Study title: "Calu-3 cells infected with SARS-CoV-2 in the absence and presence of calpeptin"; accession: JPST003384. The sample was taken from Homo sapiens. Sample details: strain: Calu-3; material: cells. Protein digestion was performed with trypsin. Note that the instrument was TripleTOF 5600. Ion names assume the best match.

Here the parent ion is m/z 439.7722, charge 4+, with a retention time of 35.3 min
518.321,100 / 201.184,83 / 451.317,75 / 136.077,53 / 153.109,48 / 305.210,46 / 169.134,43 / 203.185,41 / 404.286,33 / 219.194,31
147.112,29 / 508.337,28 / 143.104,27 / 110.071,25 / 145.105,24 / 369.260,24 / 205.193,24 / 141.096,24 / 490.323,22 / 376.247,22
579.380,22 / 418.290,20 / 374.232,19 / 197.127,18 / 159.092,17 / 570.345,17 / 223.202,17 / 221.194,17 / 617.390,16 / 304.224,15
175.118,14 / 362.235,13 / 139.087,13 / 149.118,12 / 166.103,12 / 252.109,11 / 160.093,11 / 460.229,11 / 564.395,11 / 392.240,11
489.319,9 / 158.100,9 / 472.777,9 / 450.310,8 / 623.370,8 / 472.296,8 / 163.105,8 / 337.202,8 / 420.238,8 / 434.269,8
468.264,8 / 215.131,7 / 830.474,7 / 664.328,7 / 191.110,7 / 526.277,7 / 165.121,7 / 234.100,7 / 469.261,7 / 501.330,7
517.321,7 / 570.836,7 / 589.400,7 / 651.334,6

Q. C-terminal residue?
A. Lysine, symbol K.

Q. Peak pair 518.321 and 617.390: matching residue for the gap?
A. The gap is 99.069, which matches valine (V), residue mass 99.068.

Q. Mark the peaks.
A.
- y1+, 451.317
- y2+, 508.337
- y3+, 579.380
- y6+, 830.474
- y9++, 570.345
- b2+, 518.321
- b3+, 617.390
- a2+, 490.323
- a3+, 589.400
- GGH internal, 252.109
- imm(H), 110.071
- intact tag, 305.210

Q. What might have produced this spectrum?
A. [iTRAQ8plex]-VNVPVIGGHAGK[iTRAQ8plex], 99%

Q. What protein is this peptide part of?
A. Malate dehydrogenase, mitochondrial (MDH2, P40926), residues 192 to 203.

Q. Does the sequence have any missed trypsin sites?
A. No missed sites.